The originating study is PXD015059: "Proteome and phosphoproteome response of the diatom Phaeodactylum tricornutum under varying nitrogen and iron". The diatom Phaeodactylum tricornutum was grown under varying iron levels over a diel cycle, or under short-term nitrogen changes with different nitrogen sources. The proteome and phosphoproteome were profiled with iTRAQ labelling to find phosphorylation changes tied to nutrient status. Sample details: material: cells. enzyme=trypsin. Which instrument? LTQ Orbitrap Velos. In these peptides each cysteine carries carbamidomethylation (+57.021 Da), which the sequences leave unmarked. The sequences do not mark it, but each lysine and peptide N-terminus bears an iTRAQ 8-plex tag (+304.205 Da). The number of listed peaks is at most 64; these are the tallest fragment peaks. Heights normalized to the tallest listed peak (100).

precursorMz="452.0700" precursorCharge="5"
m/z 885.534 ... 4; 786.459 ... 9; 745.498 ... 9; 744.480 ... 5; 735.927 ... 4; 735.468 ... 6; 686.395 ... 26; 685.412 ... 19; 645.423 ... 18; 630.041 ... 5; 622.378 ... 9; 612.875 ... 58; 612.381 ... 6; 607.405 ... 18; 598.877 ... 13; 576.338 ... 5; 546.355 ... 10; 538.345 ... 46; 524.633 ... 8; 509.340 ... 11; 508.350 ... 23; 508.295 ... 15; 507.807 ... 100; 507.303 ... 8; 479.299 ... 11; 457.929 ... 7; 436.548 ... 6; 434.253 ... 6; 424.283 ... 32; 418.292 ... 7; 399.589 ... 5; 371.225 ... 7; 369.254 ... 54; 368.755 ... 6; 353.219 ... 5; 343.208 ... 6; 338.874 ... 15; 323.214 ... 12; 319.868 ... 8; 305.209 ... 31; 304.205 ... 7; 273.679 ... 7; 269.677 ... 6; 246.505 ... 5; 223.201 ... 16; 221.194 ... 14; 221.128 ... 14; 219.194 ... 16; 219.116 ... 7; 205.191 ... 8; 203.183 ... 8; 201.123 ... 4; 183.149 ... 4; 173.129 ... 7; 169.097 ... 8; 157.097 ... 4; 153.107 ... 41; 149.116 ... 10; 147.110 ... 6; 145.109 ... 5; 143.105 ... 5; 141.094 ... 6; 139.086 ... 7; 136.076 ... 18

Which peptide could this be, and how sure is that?
KYGGPIM(ox)VTFSK - very strong, 99%

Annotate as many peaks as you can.
507.807 is b4++, 612.875 is b6++, 369.254 is b1++, 538.345 is y2, 305.209 is tag ion, 686.395 is b7++, 685.412 is y3, 136.076 is Y immonium, 479.299 is b3++, 786.459 is y4, 269.677 is y2++, 343.208 is y3++, 735.927 is b8++, 885.534 is y5, 201.123 is internal VT

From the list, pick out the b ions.
b1, b3, b4, b6, b7 and b8.

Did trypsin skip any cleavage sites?
1, after K1.